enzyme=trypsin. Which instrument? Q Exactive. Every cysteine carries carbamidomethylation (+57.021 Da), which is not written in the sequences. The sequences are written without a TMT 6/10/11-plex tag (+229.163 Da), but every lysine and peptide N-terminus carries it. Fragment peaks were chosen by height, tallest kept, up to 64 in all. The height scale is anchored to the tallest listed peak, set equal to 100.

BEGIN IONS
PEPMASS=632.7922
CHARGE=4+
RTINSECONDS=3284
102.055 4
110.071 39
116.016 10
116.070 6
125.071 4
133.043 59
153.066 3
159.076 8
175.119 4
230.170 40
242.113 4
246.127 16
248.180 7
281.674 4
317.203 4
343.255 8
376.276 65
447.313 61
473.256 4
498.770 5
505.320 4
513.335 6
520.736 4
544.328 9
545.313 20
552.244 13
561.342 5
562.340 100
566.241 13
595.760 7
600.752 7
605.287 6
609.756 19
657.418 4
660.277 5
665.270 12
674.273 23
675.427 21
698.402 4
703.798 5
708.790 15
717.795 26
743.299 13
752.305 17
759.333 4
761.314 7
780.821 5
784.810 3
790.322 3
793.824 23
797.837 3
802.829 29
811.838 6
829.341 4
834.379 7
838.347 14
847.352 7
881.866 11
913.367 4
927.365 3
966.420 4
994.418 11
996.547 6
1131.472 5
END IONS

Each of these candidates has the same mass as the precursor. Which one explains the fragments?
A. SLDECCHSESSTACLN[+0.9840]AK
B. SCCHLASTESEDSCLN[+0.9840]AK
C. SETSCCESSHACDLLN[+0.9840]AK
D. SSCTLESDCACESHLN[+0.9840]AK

Answer: A

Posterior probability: 99%
Assigned peaks:
y3 562.340
y1 376.276
y2 447.313
immonium C(cam) 133.043
intact tag 230.170
immonium H 110.071
b12-H2O^2+ 802.829
b10^2+ 717.795
b9^2+ 674.273
y4 675.427
b3 545.313
b8^2+ 609.756
b11-H2O^2+ 752.305
b10-H2O^2+ 708.790
b13-H2O^2+ 838.347
b7^2+ 566.241
b9-H2O^2+ 665.270
b6 994.418
y3-H2O 544.328
b8-H2O^2+ 600.752
b13^2+ 847.352
b5 834.379
b11^2+ 761.314
b12^2+ 811.838
b7 1131.472
y4-H2O 657.418
a6 966.420
immonium E 102.055
y3^2+ 281.674
b1 317.203
b14^2+ 927.365